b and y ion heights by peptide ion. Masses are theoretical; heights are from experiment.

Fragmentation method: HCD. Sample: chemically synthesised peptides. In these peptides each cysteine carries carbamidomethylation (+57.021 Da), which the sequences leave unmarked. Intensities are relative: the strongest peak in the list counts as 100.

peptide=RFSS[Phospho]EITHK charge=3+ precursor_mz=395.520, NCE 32
142.59 1 y2^2+
147.11 14 y1
193.11 4 y3^2+
249.66 9 y4^2+
284.17 38 y2
304.18 100 b2
385.22 65 y3
391.21 4 b3
498.30 33 y4
627.35 6 y5
687.25 4 b5

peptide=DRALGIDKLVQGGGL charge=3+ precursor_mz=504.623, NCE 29
132.10 92 y1
189.12 100 y2
246.14 11 y3
272.14 6 b2
303.17 27 y4
313.68 3 b6^2+
343.17 6 b3
431.22 21 y5
435.25 3 b8^2+
456.26 30 b4
491.79 27 b9^2+
513.28 43 b5
530.29 5 y6
541.32 43 b10^2+
605.35 16 b11^2+
626.36 59 b6
633.86 11 b12^2+
643.38 4 y7
662.37 14 b13^2+
690.88 46 b14^2+
741.39 41 b7
771.47 3 y8
869.48 9 b8
886.50 11 y9
982.57 3 b9
1081.64 2 b10

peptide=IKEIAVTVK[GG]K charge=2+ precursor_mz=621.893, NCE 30
147.11 6 y1
242.19 43 b2
371.23 57 b3
389.25 46 y2
484.31 13 b4
488.32 19 y3
555.35 11 b5
565.35 60 y9^2+
589.37 52 y4
654.42 15 b6
688.44 45 y5
755.47 4 b7
759.47 81 y6
854.53 8 b8
872.56 52 y7
1001.60 100 y8
1129.69 3 y9

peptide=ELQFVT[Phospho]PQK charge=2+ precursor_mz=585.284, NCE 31
147.11 48 y1
243.13 20 b2
275.17 11 y2
371.19 25 b3
372.22 100 y3
553.24 20 y4
652.31 35 y5
799.38 78 y6

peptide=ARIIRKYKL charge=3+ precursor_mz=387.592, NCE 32
132.10 43 y1
228.15 20 b2
260.20 5 y2
305.71 16 b5^2+
341.23 12 b3
369.76 64 b6^2+
410.77 4 y6^2+
451.29 30 b7^2+
454.31 11 b4
467.32 4 y7^2+
515.34 100 b8^2+
551.36 2 y4
610.41 14 b5
707.46 4 y5
820.54 9 y6
901.57 4 b7

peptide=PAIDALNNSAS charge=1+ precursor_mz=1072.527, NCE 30
169.10 38 b2
282.18 28 b3
397.21 79 b4
468.25 100 b5
581.33 39 b6
605.29 5 y6
695.37 19 b7
809.42 13 b8
896.45 11 b9

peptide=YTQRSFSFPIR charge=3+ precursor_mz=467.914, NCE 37
175.12 76 y1
193.13 15 y3^2+
265.12 5 b2
288.20 17 y2
385.26 100 y3
505.28 7 y8^2+
532.32 22 y4
549.28 7 b4
569.31 48 y9^2+
619.36 36 y5
619.84 91 y10^2+
636.31 6 b5
766.42 10 y6
783.38 5 b6
853.46 25 y7
870.41 9 b7

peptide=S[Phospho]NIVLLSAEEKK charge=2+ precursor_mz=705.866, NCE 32
147.11 5 y1
275.21 12 y2
282.05 15 b2
395.13 36 b3
404.25 8 y3
459.27 2 y8^2+
494.20 11 b4
508.80 5 y9^2+
533.29 7 y4
565.34 3 y10^2+
604.33 12 y5
691.36 45 y6
804.45 58 y7
917.53 100 y8
1016.60 88 y9
1129.68 6 y10

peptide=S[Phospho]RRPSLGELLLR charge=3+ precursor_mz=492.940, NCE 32
175.12 100 y1
240.61 5 b3^2+
257.69 7 y4^2+
288.20 24 y2
401.29 56 y3
482.22 5 b8^2+
499.31 20 y9^2+
514.37 75 y4
538.77 9 b9^2+
577.36 22 y10^2+
595.31 5 b10^2+
643.41 27 y5
700.44 100 y6
813.52 16 y7
900.55 11 y8
997.60 22 y9